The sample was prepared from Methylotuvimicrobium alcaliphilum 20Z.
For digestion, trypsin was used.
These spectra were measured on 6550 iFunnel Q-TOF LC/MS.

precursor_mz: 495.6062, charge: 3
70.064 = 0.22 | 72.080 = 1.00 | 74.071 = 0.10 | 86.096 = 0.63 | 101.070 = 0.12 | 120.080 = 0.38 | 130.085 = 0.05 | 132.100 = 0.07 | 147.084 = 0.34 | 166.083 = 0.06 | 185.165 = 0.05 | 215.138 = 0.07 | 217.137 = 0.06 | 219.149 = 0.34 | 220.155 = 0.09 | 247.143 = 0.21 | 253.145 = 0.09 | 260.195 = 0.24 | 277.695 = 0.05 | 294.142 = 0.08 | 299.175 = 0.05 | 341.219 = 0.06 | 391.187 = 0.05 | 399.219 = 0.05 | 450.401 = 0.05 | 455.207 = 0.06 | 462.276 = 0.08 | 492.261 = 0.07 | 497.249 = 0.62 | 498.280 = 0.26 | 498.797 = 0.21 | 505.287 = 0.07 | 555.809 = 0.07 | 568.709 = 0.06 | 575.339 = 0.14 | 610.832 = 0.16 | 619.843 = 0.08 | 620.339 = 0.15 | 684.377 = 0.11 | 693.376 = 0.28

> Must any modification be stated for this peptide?
No reportable modification.

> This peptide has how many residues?
13 amino acid residues.

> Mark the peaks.
260.195 y2 +IK | 575.339 y5 +ISD | 505.287 y9(2+) | 619.843 y11(2+) +QT | 693.376 y12(2+) +F | 247.143 b2 +VF | 555.809 b10(2+) | 130.085 y1-NH3 | 610.832 y11-H2O(2+) | 684.377 y12-H2O(2+) | 219.149 a2 | 70.064 immonium P | 72.080 immonium V | 86.096 immonium L/I | 101.070 immonium Q | 120.080 immonium F

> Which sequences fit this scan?
VFQTHSPIISDIK 99%